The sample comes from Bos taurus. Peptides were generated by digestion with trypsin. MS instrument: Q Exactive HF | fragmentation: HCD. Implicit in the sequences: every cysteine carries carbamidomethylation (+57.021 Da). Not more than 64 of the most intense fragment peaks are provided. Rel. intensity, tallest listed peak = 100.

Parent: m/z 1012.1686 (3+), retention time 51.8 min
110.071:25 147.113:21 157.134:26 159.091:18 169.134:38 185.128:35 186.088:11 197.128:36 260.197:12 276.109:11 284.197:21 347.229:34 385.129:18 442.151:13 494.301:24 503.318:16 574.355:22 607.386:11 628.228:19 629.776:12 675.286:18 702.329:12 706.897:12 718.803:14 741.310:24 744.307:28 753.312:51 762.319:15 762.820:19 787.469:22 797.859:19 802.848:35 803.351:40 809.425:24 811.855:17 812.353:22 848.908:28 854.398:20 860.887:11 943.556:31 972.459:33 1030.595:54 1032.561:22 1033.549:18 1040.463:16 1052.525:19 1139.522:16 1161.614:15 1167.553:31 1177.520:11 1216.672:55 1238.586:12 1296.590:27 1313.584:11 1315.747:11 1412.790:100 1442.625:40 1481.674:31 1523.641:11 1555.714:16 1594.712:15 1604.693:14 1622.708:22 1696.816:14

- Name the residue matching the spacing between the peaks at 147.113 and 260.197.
  Gap 113.084: leucine or isoleucine (L/I), residue mass 113.084.

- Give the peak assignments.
  147.11: y1; 260.20: y2; 347.23: y3; 503.32: y5; 574.36: y6; 787.47: y8; 943.56: y10; 1030.60: y11; 1216.67: y12; 1315.75: y13; 1412.79: y14; 706.90: y14^2; 385.13: b3; 442.15: b4; 628.23: b5; 741.31: b6; 854.40: b7; 1040.46: b9; 1177.52: b10; 675.29: b12^2; 718.80: b13^2; 1523.64: b14; 762.32: b14^2; 1622.71: b15; 811.86: b15^2; 753.31: b14-18^2; 1604.69: b15-18; 802.85: b15-18^2; 1594.71: a15; 169.13: int. VP-28; 197.13: int. VP; 284.20: int. ILG; 110.07: Imm-H; 159.09: Imm-W; 762.82: b14^2+i; 803.35: b15-18^2+i; 812.35: b15^2+i

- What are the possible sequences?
  SCHGWILGEHGDSSVPVWSGVNVAGVSLK
Certainty: 99%

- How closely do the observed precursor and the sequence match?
  theoretical_mz=1012.1662; error=+2.4 ppm.